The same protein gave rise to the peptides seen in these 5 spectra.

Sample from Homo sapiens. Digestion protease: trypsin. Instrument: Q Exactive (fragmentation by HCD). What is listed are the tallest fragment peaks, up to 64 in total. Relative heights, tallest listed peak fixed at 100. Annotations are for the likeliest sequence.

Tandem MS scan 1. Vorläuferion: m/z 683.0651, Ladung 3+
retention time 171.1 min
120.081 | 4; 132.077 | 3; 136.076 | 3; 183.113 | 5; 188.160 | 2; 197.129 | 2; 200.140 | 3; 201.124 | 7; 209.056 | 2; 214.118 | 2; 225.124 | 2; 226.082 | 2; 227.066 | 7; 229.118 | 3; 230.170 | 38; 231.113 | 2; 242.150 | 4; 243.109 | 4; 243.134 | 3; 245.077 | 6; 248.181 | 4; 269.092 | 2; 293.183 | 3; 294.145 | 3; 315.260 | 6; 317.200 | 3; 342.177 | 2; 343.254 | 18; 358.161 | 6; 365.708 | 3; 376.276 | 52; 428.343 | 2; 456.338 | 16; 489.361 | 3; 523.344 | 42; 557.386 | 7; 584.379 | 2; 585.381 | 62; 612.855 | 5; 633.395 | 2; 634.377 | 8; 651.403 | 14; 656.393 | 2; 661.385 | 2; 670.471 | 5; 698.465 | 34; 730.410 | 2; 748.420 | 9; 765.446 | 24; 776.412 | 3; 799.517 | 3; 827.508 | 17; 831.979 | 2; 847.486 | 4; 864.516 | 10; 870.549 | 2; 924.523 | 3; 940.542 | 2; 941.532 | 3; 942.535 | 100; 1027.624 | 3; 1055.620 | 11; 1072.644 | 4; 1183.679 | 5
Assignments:
y1 376.28
y2 523.34
y3 651.40
y4 765.45
y5 864.52
b1 343.25
b2 456.34
b3 585.38
b4 698.47
b5 827.51
b6 942.54
b7 1055.62
b8 1183.68
y3-18 633.40
y3-17 634.38
y4-17 748.42
y5-17 847.49
b6-18 924.52
a1 315.26
a2 428.34
a3 557.39
a4 670.47
a5 799.52
a7 1027.62
DL-28 internal 201.12
VN internal 214.12
LE-18 internal 225.12
ED-18 internal 227.07
DL internal 229.12
LQ internal 242.15
NQ internal 243.11
LE internal 243.13
ED internal 245.08
QVN internal 342.18
IED internal 358.16
F immonium 120.08
cleaved tag 230.17
Shortlist:
1. [TMT6plex]-LLEIEDLQVNQFK[TMT6plex]	0.99

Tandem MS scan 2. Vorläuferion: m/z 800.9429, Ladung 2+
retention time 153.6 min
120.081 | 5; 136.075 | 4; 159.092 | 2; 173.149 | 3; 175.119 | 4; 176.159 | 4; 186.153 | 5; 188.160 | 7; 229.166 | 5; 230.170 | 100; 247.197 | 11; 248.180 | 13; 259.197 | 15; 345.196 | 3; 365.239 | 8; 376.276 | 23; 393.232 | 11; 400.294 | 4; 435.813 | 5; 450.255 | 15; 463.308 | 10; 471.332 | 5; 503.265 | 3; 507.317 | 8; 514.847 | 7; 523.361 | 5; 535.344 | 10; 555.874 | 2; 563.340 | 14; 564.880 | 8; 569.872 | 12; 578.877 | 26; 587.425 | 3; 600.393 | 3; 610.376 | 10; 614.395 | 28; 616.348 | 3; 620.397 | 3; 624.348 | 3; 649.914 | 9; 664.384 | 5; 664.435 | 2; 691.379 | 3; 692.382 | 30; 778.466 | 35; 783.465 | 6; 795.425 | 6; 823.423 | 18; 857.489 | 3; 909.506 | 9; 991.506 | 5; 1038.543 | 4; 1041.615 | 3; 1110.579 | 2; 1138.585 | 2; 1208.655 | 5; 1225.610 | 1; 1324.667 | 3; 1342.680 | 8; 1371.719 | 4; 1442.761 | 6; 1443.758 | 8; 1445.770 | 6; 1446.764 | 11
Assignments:
y1 376.28
y2 463.31
y3 610.38
y5 778.47
y6 909.51
y7 1038.54
y9 1208.66
b1 393.23
b2 450.26
b3 563.34
b4 692.38
b5 823.42
b7 991.51
b8 1138.59
b9 1225.61
y4-17 664.38
a1 365.24
a3 535.34
a5 795.43
a8 1110.58
F immonium 120.08
Y immonium 136.08
cleaved tag 230.17
Shortlist:
1. [TMT6plex]-YGIQ[Deamidated]MPAFSK[TMT6plex]	0.99

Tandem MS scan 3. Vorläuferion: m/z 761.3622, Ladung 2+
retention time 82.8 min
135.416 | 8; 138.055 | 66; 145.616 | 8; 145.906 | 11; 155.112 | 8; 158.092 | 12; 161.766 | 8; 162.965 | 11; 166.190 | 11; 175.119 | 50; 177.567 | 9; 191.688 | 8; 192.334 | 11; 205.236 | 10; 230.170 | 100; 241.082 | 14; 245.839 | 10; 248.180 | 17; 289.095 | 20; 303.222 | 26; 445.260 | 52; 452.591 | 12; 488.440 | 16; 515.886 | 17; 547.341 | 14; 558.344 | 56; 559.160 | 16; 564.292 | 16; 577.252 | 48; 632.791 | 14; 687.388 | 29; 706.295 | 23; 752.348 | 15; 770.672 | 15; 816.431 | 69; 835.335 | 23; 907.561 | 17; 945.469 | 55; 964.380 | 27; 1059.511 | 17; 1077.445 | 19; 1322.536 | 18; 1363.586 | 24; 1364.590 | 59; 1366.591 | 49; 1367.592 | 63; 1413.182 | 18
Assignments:
y1 175.12
y4 577.25
y5 706.30
y6 835.34
y7 964.38
b2 445.26
b3 558.34
b4 687.39
b5 816.43
b6 945.47
b7 1059.51
y1-17 158.09
a1 303.22
precursor-18^2 752.35
C[Carbamidomethyl]Q internal 289.10
cleaved tag 230.17
Shortlist:
1. [TMT6plex]-TNIEEENC[Carbamidomethyl]QR	0.99

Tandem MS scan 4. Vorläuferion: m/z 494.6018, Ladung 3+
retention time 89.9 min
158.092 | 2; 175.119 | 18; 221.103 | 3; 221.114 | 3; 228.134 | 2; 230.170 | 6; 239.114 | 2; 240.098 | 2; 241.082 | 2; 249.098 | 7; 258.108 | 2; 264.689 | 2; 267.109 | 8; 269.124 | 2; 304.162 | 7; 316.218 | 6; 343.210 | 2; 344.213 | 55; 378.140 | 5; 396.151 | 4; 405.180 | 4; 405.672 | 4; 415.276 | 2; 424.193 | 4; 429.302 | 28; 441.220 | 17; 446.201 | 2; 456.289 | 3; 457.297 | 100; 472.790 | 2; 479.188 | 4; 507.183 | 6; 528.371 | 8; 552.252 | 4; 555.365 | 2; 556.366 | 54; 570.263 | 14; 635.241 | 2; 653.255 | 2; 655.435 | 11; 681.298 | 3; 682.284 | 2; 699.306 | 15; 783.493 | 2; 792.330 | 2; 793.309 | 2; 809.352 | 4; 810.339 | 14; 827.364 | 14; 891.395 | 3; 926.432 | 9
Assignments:
y1 175.12
y2 304.16
y3 441.22
y3^2 221.11
y4 570.26
y5 699.31
y6 827.36
y7 926.43
b1 344.21
b2 457.30
b3 556.37
b4 655.44
b5 783.49
y1-17 158.09
y3-17 424.19
y4-18 552.25
y5-18 681.30
y5-17 682.28
y6-18 809.35
y6-17 810.34
y6-18^2 405.18
y6-17^2 405.67
a1 316.22
a2 429.30
a3 528.37
VQ internal 228.13
EH-28 internal 239.11
QE-18 internal 240.10
EH-18 internal 249.10
QE internal 258.11
EH internal 267.11
EEH-18 internal 378.14
EEH internal 396.15
cleaved tag 230.17
Shortlist:
1. [TMT6plex]-NLVVQEEHER	0.99

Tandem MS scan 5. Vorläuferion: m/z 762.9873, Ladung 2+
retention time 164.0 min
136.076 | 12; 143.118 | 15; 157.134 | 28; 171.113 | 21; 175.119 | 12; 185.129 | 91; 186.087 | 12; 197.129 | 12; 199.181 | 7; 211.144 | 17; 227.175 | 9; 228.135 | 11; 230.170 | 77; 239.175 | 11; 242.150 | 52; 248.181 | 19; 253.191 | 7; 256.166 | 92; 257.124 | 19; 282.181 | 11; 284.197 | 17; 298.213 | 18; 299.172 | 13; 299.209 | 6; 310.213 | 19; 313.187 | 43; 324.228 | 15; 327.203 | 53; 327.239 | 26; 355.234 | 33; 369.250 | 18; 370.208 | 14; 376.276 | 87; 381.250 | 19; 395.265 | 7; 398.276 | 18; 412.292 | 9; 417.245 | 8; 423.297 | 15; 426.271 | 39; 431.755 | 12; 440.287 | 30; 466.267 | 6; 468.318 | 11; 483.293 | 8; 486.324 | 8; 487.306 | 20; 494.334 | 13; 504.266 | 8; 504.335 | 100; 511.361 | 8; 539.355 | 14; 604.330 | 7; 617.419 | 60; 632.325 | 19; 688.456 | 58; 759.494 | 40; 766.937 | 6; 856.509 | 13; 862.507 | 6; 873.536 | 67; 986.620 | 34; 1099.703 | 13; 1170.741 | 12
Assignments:
y1 376.28
y2 504.34
y3 617.42
y4 688.46
y5 759.49
y6 873.54
y7 986.62
y8 1099.70
y9 1170.74
b2 185.13
b3 256.17
b4 355.23
b5 426.27
b6 539.36
y2-18 486.32
y2-17 487.31
y6-17 856.51
a2 157.13
a4 327.24
a5 398.28
a6 511.36
AV-28 internal 143.12
AV internal 171.11
NA internal 186.09
LI-28 internal 199.18
LI internal 227.18
IN internal 228.14
IQ internal 242.15
NAA internal 257.12
VAL internal 284.20
ALI internal 298.21
INA internal 299.17
AIQ internal 313.19
INAA internal 370.21
cleaved tag 230.17
Shortlist:
1. LAAVALINAAIQK[TMT6plex]	0.99

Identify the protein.
Ras GTPase-activating-like protein IQGAP1 (IQGAP1, P46940).